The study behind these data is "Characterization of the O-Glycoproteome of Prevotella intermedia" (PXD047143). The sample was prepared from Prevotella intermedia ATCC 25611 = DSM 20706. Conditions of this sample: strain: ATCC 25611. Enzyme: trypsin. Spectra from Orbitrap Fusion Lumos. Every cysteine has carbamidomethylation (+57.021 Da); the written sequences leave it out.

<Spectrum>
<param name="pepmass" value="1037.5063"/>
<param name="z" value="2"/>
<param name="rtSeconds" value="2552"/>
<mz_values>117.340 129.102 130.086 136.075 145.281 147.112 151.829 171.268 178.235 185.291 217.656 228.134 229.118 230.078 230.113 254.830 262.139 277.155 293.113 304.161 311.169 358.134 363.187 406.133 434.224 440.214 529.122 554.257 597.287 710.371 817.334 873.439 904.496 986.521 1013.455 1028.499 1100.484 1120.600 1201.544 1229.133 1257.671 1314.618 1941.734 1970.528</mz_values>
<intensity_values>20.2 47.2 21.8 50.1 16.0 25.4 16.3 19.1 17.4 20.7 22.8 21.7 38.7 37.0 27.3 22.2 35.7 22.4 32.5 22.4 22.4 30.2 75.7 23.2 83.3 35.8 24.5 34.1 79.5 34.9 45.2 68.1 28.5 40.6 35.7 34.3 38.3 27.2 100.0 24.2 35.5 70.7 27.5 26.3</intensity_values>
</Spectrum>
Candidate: DNQTDKDGTLIYLYATDK
ID confidence: 0.99
Molecular formula: C90H140N22O34 | Precursor error: +3.8 ppm | Explained intensity: 50% | Backbone bonds with an ion: 11 of 17 | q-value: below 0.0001 | Neutral mass: 2072.998 Da | Residues whose order the peaks leave open: D1-N2, T4-D7, G8-L10
Ions assigned:
ion	m/z
y1	147.112
y2	262.139
y3	363.187
y4	434.224
y5	597.287
y6	710.371
y7	873.439
y8	986.521
y11	1257.671
b2	230.078
b3	358.134
b7	817.334
y1-H2O	129.102
y1-NH3	130.086
precursor-H2O²⁺	1028.499
QT internal	230.113
IY internal	277.155
Imm-Y	136.075